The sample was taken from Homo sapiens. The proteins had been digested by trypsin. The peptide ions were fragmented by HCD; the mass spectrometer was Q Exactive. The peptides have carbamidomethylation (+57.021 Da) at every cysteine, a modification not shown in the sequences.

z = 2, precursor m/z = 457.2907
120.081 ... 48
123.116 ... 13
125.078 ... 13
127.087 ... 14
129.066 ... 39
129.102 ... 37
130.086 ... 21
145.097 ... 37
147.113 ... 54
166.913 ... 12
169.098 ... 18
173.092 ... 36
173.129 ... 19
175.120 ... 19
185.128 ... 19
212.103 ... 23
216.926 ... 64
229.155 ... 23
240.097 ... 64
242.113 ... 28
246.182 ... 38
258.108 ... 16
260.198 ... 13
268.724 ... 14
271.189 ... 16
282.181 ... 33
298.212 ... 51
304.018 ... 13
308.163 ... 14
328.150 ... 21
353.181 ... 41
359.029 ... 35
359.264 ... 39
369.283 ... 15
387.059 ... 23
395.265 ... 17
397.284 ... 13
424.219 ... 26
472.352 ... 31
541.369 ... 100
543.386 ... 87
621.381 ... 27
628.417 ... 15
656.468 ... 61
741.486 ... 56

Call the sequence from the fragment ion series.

Precursor at m/z 457.2907 and 2+, hence neutral mass 912.567 Da.

y series (read from the C-terminus; start 19.018, water plus a proton):
y1 147.113: +128.095 = K
y2 246.182: +99.069 = V
y3 359.264: +113.082 = L/I
y4 472.352: +113.088 = L/I
y5 543.386: +71.034 = A
y6 656.468: +113.082 = L/I
MH+ exceeds the last y ion by 257.11, corresponding to possibly A + W, or E + Q (order not shown)

Together the steps give <gap 257.11>LALLVK, with each open stretch written as its mass. Mass does not tell L from I, so L stands for either.

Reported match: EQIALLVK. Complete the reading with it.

EQ weighs 257.101, for the gap of 257.11.
Peptide mass: 912.564 Da (calculated).

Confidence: 0.99
Peak annotations: 129.10: y1-H2O, 130.09: y1-NH3, 147.11: y1, 229.16: y2-NH3, 240.10: b2-H2O, 246.18: y2, 258.11: b2, 298.21: internal IAL, 353.18: b3-H2O, 359.26: y3, 397.28: internal ALLV, 424.22: b4-H2O, 472.35: y4, 543.39: y5, 656.47: y6